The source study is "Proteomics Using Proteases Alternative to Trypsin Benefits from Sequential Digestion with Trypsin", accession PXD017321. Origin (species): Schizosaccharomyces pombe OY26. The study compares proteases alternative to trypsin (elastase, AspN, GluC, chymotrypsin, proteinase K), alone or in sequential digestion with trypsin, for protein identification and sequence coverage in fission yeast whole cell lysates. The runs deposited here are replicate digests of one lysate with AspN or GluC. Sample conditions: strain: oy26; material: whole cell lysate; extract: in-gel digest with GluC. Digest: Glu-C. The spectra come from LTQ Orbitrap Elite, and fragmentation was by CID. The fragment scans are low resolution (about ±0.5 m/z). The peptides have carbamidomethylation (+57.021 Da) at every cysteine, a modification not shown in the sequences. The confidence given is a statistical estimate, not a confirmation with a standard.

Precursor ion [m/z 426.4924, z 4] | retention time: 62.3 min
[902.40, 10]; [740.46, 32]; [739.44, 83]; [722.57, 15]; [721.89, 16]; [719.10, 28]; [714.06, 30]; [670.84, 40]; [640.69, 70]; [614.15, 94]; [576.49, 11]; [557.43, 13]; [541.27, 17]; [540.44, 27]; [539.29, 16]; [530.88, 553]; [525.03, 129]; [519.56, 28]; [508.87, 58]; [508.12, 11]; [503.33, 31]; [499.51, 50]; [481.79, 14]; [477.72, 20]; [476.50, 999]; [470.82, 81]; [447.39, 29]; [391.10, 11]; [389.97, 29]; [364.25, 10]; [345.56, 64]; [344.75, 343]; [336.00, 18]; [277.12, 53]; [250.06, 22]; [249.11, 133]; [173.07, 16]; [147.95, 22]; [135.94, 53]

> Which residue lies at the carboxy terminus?
E, glutamate.

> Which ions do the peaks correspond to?
135.94  imm Y
147.95  y(1)
249.11  a(2)
277.12  b(2)
344.75  y(6)^2+
447.39  y(12)^3+
476.50  y(13)^3+
503.33  y(4)
525.03  y(14)-H2O^3+ or y(14)-NH3^3+
530.88  y(14)^3+
614.15  y(11)^2+
714.06  y(13)^2+

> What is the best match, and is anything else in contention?
LYSLLRGPDGKNIKE (0.99)

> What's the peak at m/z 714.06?
The peak at m/z 714.06 comes from y(13)^2+, that is, the last 13 residues (SLLRGPDGKNIKE), charge 2+.

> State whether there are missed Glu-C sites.
Zero missed sites.

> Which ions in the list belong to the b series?
b2.